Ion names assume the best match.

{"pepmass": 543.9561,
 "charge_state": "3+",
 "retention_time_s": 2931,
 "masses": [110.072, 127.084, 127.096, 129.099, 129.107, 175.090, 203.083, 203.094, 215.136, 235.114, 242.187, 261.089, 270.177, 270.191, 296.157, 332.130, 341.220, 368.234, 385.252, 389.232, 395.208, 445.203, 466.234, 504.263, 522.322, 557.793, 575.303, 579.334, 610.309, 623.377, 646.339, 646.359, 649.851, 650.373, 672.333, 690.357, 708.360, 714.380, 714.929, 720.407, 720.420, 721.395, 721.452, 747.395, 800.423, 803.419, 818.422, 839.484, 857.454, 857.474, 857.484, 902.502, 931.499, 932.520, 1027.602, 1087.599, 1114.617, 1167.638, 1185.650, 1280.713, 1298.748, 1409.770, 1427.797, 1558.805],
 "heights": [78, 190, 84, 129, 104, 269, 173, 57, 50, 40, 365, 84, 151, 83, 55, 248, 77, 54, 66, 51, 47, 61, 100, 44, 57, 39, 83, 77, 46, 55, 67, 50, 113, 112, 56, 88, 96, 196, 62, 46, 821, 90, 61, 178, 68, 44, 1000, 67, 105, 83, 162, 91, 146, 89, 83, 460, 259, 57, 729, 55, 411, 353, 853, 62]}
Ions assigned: 385.252 y3; 522.322 y4; 720.420 y6; 857.474 y7; 1114.617 y10; 1185.650 y11; 1298.748 y12; 1427.797 y13; 714.380 y13++; 1558.805 y14; 203.083 b2; 332.130 b3; 445.203 b4; 270.191 y2-H2O; 368.234 y3-NH3; 1167.638 y11-H2O; 1280.713 y12-H2O; 1409.770 y13-H2O; 175.090 a2; 261.089 int ME; 110.072 Imm-H
Suggested sequence: AMEIASGLHPTHPIR
How sure: 99%
Modified residues: none
Monoisotopic mass: 1628.8457 Da
Precursor mass error: +0.5 ppm
Explained intensity: 49%
Backbone bonds with an ion: 9 of 14
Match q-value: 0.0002
Observed mass: 1628.846 Da
Order taken from the database: S6-L8, P10-T11, P13-R15

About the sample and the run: Derived from Fasciola hepatica. The study characterises the protein cargo of extracellular vesicles released in vitro by adult Fasciola hepatica and isolated by a gravity flow dialysis method, comparing it with vesicles from differential centrifugation, and tests their immunomodulatory effects on murine dendritic cells. The deposited data are a shotgun proteomics identification of the gravity-flow vesicles. Sample details: material: extracellular vesicles from excretory-secretory products; time: adult stage, 5 h culture; extract: gravity flow dialysis isolation. Digestion enzyme: trypsin.